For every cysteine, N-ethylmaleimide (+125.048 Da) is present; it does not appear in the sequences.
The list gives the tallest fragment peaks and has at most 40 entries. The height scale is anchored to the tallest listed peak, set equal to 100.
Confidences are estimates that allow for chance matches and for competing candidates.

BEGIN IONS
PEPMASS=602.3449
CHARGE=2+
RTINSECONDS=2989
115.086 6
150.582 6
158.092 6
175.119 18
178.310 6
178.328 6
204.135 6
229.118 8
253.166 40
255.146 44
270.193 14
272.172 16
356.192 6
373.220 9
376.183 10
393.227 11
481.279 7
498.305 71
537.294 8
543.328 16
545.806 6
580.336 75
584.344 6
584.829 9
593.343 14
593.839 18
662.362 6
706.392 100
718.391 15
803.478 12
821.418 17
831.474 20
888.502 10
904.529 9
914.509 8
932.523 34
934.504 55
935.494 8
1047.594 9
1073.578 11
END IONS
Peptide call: LRLDYGITPR
How sure: high, 99%
Mods: none
Molecular formula: C54H90N16O15
Error: -1.6 ppm
Intensity explained: 77%
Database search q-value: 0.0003
Precursor neutral mass: 1202.675 Da
Identified fragments:
175.119 y1
272.172 y2
373.220 y3
543.328 y5
706.392 y6
821.418 y7
934.504 y8
545.806 y9++
270.193 b2
498.305 b4
718.391 b6
831.474 b7
932.523 b8
158.092 y1-NH3
255.146 y2-NH3
356.192 y3-NH3
1073.578 y9-NH3
537.294 y9-NH3++
253.166 b2-NH3
481.279 b4-NH3
914.509 b8-H2O
803.478 a7
904.529 a8
593.343 p-H2O++
593.839 p-NH3++
229.118 internal LD

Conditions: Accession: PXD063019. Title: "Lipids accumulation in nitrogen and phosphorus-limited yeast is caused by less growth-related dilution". The study covers Yarrowia lipolytica and Rhodotorula toruloides. Sample details: strain: IFO0880; material: cells; method: label-free data-dependent acquisition, Orbitrap Fusion Lumos. Proteins were subjected to digestion with trypsin. Note that fragmentation was by HCD.